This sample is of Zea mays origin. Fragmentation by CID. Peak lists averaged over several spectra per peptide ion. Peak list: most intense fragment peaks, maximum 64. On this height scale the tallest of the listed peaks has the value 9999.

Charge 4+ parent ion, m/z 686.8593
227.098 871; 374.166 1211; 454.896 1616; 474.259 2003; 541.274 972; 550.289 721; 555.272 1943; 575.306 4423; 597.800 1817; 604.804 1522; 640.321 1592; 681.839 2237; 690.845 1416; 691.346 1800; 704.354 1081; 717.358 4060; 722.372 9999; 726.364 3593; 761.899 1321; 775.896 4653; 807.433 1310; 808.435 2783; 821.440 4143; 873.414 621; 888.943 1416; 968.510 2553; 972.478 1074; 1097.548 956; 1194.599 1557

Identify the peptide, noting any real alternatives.
1. HLIADGHEVHVATAVPEFVFTAEVR [secure, 99%]

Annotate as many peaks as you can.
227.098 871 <internal PE>; 374.166 1211 <internal PEF>; 454.896 1616 <?>; 474.259 2003 <y4+>; 541.274 972 <?>; 550.289 721 <b5+>; 555.272 1943 <b10++>; 575.306 4423 <y5+>; 597.800 1817 <y10++>; 604.804 1522 <b11++>; 640.321 1592 <b12++>; 681.839 2237 <b13-H2O++>; 690.845 1416 <b13++>; 691.346 1800 <b13++ M+1>; 704.354 1081 <?>; 717.358 4060 <b14-H2O++>; 722.372 9999 <y6+>; 726.364 3593 <b14++>; 761.899 1321 <?>; 775.896 4653 <b15++>; 807.433 1310 <?>; 808.435 2783 <?>; 821.440 4143 <y7+>; 873.414 621 <b8+>; 888.943 1416 <b17++>; 968.510 2553 <y8+>; 972.478 1074 <b9+>; 1097.548 956 <y9+>; 1194.599 1557 <y10+>

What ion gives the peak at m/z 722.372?
m/z 722.372 is due to y6+, that is, the last 6 residues (FTAEVR), charge 1+.